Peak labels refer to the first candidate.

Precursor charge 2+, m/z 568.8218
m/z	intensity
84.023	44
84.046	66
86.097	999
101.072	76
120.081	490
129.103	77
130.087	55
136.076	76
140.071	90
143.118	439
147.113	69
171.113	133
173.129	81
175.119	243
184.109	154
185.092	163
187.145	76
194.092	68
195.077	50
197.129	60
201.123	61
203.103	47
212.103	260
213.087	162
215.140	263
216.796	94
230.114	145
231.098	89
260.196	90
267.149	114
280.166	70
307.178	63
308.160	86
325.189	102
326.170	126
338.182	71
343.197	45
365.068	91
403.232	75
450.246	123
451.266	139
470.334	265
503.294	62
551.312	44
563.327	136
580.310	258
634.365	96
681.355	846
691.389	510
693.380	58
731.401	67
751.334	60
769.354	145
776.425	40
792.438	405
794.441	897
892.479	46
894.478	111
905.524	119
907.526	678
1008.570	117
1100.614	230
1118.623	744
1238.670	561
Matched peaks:
84.046	immonium E-H2O
86.097	immonium L/I
101.072	a1
136.076	immonium Y
175.119	y1
187.145	int TI-CO
197.129	int TI-H2O
203.103	int TE-CO
212.103	b2-H2O
213.087	b2-NH3
215.140	int TI
230.114	b2
231.098	int TE
325.189	b3-H2O
326.170	b3-NH3
338.182	y2
343.197	b3
451.266	y3
580.310	y4
681.355	y5
776.425	y6-H2O
794.441	y6
907.526	y7
1008.570	y8
Peptide candidates: {"QTILTEIYR": "99%"}
Chemical formula: C51H85N13O16; Calculated mass: 1135.6237 Da; Precursor mass error: +4.7 ppm; Intensity explained: 48%; Backbone bonds with an ion: 8 of 8; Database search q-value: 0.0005; Protein match: Ras-related protein Rab-11A (RAB11A, P62491); Position in protein: 166-174; Taxon: Homo sapiens; Neutral mass: 1135.629 Da; Order not fixed by the main ion series: none

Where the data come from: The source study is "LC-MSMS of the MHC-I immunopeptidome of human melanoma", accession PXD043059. Source species: Homo sapiens. Sample details: extract: MHC class I immunoprecipitated peptides. Protease: none. The instrument used was orbitrap.